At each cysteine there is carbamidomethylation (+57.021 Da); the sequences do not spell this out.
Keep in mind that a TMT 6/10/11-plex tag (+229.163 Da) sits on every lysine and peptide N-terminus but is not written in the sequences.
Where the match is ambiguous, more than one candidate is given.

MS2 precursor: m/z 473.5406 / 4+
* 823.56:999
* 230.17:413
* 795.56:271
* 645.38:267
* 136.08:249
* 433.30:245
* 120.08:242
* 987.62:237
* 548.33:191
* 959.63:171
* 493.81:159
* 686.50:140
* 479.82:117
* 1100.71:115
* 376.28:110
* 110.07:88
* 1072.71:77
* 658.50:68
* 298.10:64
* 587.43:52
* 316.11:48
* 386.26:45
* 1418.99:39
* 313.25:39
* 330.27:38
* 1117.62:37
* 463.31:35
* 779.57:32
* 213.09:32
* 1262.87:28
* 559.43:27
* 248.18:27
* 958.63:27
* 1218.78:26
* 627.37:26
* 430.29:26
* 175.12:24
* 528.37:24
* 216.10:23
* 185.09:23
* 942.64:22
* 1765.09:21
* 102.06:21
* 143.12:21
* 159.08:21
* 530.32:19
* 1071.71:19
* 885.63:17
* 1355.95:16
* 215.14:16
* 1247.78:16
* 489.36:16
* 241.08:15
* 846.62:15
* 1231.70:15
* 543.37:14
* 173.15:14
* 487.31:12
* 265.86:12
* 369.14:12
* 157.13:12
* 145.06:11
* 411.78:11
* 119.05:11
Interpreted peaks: {"376.28": "y1", "433.30": "y2", "548.33": "y3", "645.38": "y4", "587.43": "b1", "686.50": "b2", "823.56": "b3", "493.81": "b4++", "530.32": "y3-H2O", "627.37": "y4-H2O", "559.43": "a1", "658.50": "a2", "795.56": "a3", "185.09": "int(PD-CO)", "213.09": "int(PD)", "110.07": "imm H", "120.08": "imm F", "136.08": "imm Y", "230.17": "cleaved tag"}
Best candidate: KVHYLFPDGK 99%
Chemical formula: C82[13C]12H146N17[15N]3O20
Calculated monoisotopic mass: 1890.1336 Da
Precursor mass error: -0.2 ppm
From protein: Protein DPCD (DPCD, Q9BVM2)
Residues: 25-34
Organism: Homo sapiens
Measured neutral mass: 1890.133 Da
Stretches of unproven order: L5-F6

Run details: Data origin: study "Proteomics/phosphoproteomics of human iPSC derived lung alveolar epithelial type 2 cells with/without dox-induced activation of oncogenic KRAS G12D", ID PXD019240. The sample material stems from Homo sapiens. Proteolysis was carried out with trypsin. Spectra from Q Exactive HF-X. The peak lists were processed by MaxQuant, which moves fragments of known charge to their 1+ m/z.